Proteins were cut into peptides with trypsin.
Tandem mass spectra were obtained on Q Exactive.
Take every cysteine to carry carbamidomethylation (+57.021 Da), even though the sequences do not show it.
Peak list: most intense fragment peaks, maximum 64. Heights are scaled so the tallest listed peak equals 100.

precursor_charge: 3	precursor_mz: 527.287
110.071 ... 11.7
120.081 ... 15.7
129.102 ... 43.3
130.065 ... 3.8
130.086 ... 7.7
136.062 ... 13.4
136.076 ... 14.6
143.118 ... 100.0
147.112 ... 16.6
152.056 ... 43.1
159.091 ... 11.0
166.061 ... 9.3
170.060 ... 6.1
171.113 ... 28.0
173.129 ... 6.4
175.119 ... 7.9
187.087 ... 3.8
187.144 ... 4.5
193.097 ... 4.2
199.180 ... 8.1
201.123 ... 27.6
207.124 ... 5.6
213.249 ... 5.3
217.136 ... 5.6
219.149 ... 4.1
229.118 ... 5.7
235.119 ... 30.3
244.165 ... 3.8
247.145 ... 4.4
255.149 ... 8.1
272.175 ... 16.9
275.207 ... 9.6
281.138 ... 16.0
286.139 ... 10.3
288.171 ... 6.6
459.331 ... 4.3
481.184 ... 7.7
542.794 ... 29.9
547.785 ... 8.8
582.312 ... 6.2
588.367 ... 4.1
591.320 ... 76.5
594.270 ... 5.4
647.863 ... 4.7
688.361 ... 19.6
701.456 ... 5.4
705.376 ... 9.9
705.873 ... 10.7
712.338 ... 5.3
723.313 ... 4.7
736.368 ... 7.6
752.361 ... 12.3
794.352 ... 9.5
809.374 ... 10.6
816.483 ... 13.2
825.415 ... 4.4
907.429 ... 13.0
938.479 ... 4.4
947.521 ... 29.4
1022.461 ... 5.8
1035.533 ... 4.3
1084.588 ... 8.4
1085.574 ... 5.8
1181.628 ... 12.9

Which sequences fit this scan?
  AVDIPHMDIEALKK - 0.99

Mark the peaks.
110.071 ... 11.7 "imm. H"
120.081 ... 15.7 "unknown"
129.102 ... 43.3 "y1-18"
130.065 ... 3.8 "unknown"
130.086 ... 7.7 "y1-17"
136.062 ... 13.4 "unknown"
136.076 ... 14.6 "unknown"
143.118 ... 100.0 "a2"
147.112 ... 16.6 "y1"
152.056 ... 43.1 "unknown"
159.091 ... 11.0 "unknown"
166.061 ... 9.3 "unknown"
170.060 ... 6.1 "unknown"
171.113 ... 28.0 "b2"
173.129 ... 6.4 "unknown"
175.119 ... 7.9 "unknown"
187.087 ... 3.8 "unknown"
187.144 ... 4.5 "unknown"
193.097 ... 4.2 "unknown"
199.180 ... 8.1 "unknown"
201.123 ... 27.6 "int DI-28"
207.124 ... 5.6 "int PH-28"
213.249 ... 5.3 "unknown"
217.136 ... 5.6 "unknown"
219.149 ... 4.1 "unknown"
229.118 ... 5.7 "int DI"
235.119 ... 30.3 "int PH"
244.165 ... 3.8 "unknown"
247.145 ... 4.4 "unknown"
255.149 ... 8.1 "unknown"
272.175 ... 16.9 "unknown"
275.207 ... 9.6 "y2"
281.138 ... 16.0 "unknown"
286.139 ... 10.3 "b3"
288.171 ... 6.6 "unknown"
459.331 ... 4.3 "y4"
481.184 ... 7.7 "int PHMD"
542.794 ... 29.9 "y9^2"
547.785 ... 8.8 "unknown"
582.312 ... 6.2 "y10-18^2"
588.367 ... 4.1 "y5"
591.320 ... 76.5 "y10^2"
594.270 ... 5.4 "int PHMDI"
647.863 ... 4.7 "y11^2"
688.361 ... 19.6 "unknown"
701.456 ... 5.4 "y6"
705.376 ... 9.9 "y12^2"
705.873 ... 10.7 "y12^2 M+1"
712.338 ... 5.3 "unknown"
723.313 ... 4.7 "int PHMDIE"
736.368 ... 7.6 "unknown"
752.361 ... 12.3 "unknown"
794.352 ... 9.5 "unknown"
809.374 ... 10.6 "unknown"
816.483 ... 13.2 "y7"
825.415 ... 4.4 "unknown"
907.429 ... 13.0 "unknown"
938.479 ... 4.4 "unknown"
947.521 ... 29.4 "y8"
1022.461 ... 5.8 "unknown"
1035.533 ... 4.3 "unknown"
1084.588 ... 8.4 "y9"
1085.574 ... 5.8 "unknown"
1181.628 ... 12.9 "y10"

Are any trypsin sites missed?
Missed sites: 1, after K13.

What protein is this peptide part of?
Large ribosomal subunit protein uL1 (RPL10A, P62906), residues 79 to 92.